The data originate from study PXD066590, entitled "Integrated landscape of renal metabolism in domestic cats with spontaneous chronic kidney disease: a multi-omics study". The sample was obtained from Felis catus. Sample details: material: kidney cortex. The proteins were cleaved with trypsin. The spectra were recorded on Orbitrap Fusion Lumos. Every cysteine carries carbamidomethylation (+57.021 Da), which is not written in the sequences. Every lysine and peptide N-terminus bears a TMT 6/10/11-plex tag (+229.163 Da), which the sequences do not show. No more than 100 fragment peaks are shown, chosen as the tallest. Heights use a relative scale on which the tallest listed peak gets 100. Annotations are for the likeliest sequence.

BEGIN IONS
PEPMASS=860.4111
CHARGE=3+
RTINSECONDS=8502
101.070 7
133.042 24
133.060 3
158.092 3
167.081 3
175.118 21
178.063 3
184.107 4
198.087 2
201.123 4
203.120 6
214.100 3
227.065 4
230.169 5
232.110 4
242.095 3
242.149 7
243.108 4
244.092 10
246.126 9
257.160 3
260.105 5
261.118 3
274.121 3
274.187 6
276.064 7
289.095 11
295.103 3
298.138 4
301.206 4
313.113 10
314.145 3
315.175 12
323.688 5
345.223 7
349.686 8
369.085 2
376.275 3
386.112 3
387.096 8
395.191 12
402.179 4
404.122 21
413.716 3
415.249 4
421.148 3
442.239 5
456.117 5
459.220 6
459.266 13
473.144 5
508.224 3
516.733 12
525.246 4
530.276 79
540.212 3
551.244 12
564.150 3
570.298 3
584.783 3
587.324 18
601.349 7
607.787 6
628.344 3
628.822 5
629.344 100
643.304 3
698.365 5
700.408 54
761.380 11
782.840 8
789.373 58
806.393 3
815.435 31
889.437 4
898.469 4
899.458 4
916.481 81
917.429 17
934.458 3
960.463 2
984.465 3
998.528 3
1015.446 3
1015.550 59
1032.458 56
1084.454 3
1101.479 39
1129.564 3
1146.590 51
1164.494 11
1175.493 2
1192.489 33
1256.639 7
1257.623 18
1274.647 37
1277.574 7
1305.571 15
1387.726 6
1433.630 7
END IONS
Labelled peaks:
y(1)	175.12
y(2)	274.19
y(3)	345.22
y(4)	459.27
y(5)	587.32
y(6)	700.41
y(7)	815.44
y(8)	916.48
y(9)	1015.55
y(10)	1146.59
y(11)	1274.65
y(12)	1387.73
b(1)	301.21
b(3)	415.25
b(4)	530.28
b(5)	629.34
b(6)	789.37
b(7)	917.43
b(8)	1032.46
b(9)	1192.49
b(10)	1305.57
b(11)	1433.63
y(1)-NH3	158.09
y(2)-NH3	257.16
y(4)-NH3	442.24
y(5)-NH3	570.30
y(8)-H2O	898.47
y(8)-NH3	899.46
y(9)-NH3	998.53
y(10)-NH3	1129.56
y(11)-H2O	1256.64
y(11)-NH3	1257.62
y(11)-H2O(2+)	628.82
a(5)	601.35
a(6)	761.38
a(7)	889.44
a(9)	1164.49
a(10)	1277.57
internal VT	201.12
internal VC-CO	232.11
internal IQ	242.15
internal QN	243.11
internal QD	244.09
internal CI-CO	246.13
internal VC	260.11
internal CI	274.12
internal DC	276.06
internal CQ	289.10
internal QNA	314.15
internal CIQ	402.18
internal CQD	404.12
internal CQDC	564.15
Imm-Q	101.07
Imm-C(cam)	133.04
tag ion	230.17
Top candidate: AGGDVCQDCIQMVTDIQNAVR
Probability correct: 99%
Also possible: none found
Monoisotopic mass: 2578.2141 Da; Precursor mass error: -1.0 ppm; Share of listed intensity explained: 80%; Backbone bonds with an ion: 19 of 20; Source protein: Prosaposin (PSAP, A0ABI7YHN0); Neutral mass: 2578.211 Da